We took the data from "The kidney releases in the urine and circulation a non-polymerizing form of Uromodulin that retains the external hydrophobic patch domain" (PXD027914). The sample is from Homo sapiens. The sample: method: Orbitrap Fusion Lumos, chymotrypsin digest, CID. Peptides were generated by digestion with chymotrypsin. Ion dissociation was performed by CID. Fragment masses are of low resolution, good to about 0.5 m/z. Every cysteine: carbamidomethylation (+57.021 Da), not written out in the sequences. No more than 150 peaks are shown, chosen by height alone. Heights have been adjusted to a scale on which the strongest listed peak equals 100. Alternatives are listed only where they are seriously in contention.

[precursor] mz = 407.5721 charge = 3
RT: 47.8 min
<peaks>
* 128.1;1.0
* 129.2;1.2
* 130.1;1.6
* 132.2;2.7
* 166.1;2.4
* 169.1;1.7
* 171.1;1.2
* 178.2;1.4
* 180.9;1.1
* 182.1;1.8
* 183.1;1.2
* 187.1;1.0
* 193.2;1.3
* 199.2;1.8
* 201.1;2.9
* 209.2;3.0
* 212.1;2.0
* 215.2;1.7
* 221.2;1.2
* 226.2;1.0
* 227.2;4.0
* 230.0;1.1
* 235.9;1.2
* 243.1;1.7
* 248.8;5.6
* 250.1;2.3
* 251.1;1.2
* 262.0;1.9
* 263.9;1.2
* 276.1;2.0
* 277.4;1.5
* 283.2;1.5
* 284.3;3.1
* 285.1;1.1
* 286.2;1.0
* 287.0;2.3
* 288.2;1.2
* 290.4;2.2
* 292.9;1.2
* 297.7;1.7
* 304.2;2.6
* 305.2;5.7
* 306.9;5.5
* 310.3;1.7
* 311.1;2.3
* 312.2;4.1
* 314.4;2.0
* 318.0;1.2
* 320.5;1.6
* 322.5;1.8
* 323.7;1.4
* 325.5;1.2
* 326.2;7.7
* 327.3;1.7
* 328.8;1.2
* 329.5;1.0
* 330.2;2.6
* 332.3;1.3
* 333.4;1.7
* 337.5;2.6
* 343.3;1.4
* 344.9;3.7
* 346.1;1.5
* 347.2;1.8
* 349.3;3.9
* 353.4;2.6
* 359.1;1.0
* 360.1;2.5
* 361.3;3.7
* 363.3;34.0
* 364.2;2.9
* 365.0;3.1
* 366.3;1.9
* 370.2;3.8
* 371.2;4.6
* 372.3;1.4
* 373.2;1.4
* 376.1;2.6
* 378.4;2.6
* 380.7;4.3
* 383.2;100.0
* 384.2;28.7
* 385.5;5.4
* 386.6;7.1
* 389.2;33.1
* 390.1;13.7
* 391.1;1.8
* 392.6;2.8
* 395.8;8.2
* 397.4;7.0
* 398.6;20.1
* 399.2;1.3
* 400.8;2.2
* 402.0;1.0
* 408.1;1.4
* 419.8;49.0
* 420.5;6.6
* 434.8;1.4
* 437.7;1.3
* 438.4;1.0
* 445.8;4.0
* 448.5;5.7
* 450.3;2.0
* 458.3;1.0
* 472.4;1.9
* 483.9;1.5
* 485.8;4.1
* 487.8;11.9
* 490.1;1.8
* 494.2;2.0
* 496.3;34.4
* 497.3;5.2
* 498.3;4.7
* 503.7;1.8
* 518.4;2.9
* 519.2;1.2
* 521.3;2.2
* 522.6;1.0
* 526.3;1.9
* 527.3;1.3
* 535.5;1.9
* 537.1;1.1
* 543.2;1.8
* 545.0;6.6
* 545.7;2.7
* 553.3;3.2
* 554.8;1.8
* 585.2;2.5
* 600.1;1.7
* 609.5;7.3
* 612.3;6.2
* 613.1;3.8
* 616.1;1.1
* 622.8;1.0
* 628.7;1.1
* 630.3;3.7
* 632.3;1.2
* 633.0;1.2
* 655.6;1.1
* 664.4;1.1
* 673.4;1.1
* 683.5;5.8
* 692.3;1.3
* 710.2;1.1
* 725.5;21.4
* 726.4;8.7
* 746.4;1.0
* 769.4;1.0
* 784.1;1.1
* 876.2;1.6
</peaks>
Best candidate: TKAPVDLLGVAH - very high, 99%
Modifications: none
Formula: C55H93N15O16
Mass error: +1.6 ppm
Matched intensity: 42%
Order not fixed by the main ion series: T1-D6, A11-H12
Ions assigned:
y2-H2O: 209.2
y2: 227.2
y6++: 305.2
y3: 326.2
y4: 383.2
y4 M+1: 384.2
b8++: 419.8
y10-H2O++: 487.8
y5: 496.3
y6: 609.5
b6: 612.3
b7: 725.5
b7 M+1: 726.4